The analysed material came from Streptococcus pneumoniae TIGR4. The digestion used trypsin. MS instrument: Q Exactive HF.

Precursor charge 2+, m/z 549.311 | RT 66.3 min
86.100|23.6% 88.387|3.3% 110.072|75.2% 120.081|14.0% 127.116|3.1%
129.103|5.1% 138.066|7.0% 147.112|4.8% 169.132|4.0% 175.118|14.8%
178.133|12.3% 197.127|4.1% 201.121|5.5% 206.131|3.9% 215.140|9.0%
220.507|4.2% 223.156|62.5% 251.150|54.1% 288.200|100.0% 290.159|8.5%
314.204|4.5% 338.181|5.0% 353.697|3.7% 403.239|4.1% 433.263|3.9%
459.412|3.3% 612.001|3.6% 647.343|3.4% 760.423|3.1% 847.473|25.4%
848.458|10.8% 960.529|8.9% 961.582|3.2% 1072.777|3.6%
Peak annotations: y1 = 175.12, y2 = 288.20, y5 = 647.34, y7 = 847.47, b2 = 251.15, b3 = 338.18, b4-H2O = 433.26, a2 = 223.16, internal LS = 201.12, internal LSL = 314.20, imm. H = 110.07
Proposed sequence: HLSLIMDIR
How sure: almost certain, 99%
Alternatives: none close
Elemental formula: C48H84N14O13S; Theoretical neutral mass: 1096.6063 Da; Backbone bonds with an ion: 5 of 8; Organism: Streptococcus pneumoniae; Precursor neutral mass: 1096.607 Da